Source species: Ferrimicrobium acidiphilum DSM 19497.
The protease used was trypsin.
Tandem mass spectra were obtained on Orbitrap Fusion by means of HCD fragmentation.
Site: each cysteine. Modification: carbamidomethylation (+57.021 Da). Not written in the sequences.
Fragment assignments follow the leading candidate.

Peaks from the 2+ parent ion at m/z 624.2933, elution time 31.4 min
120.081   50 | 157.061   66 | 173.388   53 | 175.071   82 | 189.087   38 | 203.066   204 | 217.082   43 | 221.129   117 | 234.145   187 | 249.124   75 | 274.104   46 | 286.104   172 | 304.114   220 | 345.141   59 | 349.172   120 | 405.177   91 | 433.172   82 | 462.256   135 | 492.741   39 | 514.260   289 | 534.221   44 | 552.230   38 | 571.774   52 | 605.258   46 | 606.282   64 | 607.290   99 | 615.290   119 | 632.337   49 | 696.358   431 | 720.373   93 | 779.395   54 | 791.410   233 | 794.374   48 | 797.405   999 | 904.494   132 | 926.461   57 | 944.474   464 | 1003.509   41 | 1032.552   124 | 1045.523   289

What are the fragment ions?
Imm-F: 120.08
a2: 175.07
DT-CO internal: 189.09
b2: 203.07
DT internal: 217.08
TF-CO internal: 221.13
y2: 234.15
TF internal: 249.12
b3-H2O: 286.10
b3: 304.11
y3: 349.17
b4-H2O: 433.17
y4: 462.26
y9-H2O++: 514.26
b5-H2O: 534.22
b5: 552.23
y10-H2O++: 571.77
b6-H2O: 605.26
parent-H2O++: 615.29
y6: 696.36
y7-H2O: 779.40
y7: 797.41
y8-H2O: 926.46
y8: 944.47
y9: 1045.52

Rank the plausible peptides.
1. SDTFTAYLN(deam)SK, probability 99%

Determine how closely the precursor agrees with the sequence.
m/z (calc) = 624.2932; error = +0.2 ppm.

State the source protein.
Lipoprotein (FEAC_11280, A0A0D8FV87), residues 176 to 186.

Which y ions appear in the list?
y2, y3, y4, y6, y7, y8 and y9.